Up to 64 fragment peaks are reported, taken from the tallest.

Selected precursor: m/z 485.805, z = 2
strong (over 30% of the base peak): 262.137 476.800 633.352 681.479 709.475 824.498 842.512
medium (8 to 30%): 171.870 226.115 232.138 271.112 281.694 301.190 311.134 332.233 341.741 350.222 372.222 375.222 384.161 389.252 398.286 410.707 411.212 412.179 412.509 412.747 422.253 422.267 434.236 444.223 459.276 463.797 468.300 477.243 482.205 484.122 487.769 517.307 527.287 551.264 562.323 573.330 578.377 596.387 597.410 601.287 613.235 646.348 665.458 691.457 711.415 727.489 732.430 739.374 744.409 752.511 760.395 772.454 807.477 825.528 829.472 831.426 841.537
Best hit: IRKPTLDK
Assignment confidence: 80%
Observed mass: 969.595 Da
Marked peaks:
y2: 262.137
y3: 375.222
b3: 398.286
b7^2: 412.747
p-18^2: 476.800
y5: 573.330
b5-18: 578.377
b5: 596.387
a6: 681.479
b6-18: 691.457
b6: 709.475
b7-17: 807.477
b7: 824.498

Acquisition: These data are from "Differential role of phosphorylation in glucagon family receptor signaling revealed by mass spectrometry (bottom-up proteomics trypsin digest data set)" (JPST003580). Sample species: Homo sapiens. Recorded for this sample: strain: FreeStyle 293-F; material: cells; treatment: biotinylated GCGR agonist; dose: 1 µM; time: 10 min. Protein cleavage by trypsin.